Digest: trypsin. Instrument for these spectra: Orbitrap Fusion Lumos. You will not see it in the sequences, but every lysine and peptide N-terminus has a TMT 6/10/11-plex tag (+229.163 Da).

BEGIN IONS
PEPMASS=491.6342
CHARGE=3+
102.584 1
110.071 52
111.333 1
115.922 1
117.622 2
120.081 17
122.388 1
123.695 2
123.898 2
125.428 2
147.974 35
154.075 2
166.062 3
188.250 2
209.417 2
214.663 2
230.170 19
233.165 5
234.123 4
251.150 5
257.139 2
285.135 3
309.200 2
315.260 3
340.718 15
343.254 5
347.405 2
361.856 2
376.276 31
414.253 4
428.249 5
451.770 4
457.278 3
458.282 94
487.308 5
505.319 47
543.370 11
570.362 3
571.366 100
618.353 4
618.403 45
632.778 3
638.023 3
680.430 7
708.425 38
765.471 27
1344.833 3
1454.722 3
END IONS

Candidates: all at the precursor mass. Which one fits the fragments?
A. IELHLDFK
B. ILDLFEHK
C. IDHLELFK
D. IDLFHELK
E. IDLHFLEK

E, sequence IDLHFLEK. The matched b and y ions number 2 for A, 4 for B, 5 for C, 7 for D and 10 for E.

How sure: 0.99
Fragment ions:
mz,ion
110.071,immonium H
120.081,immonium F
230.170,intact tag
251.150,int(LH)
257.139,int(HF-CO)
285.135,int(HF)
315.260,a(1)
343.254,b(1)
376.276,y(1)
428.249,b(5)^2
451.770,y(5)^2
458.282,b(2)
487.308,y(2)-H2O
505.319,y(2)
543.370,a(3)
571.366,b(3)
618.403,y(3)
680.430,a(4)
708.425,b(4)
765.471,y(4)